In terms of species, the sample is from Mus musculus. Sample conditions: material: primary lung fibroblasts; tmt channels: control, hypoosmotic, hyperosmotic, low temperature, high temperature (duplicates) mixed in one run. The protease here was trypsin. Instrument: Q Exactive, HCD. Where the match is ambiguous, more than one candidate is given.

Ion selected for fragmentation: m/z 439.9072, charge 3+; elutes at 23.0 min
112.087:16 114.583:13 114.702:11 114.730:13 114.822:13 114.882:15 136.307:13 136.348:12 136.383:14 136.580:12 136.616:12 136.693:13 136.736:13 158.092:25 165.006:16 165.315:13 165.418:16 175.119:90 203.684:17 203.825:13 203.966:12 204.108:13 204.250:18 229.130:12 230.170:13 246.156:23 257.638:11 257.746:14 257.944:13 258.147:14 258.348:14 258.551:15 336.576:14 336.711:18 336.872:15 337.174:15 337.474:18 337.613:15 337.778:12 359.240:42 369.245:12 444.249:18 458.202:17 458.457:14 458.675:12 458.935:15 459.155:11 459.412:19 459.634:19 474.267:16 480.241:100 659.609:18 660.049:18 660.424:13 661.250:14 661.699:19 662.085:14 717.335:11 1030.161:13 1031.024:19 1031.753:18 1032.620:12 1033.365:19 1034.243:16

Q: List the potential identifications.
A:
1) [TMT6plex]-REQSNDIAR, 0.99

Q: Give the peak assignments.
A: 175.119 -> y1, 246.156 -> y2, 359.240 -> y3, 474.267 -> y4, 480.241 -> b6(2+), 158.092 -> y1-NH3, 229.130 -> y2-NH3, 112.087 -> imm R-NH3, 230.170 -> cleaved tag

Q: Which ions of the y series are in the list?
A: y1, y2, y3 and y4.

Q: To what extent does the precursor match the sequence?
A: Theoretical m/z 439.9073; mass error -0.1 ppm.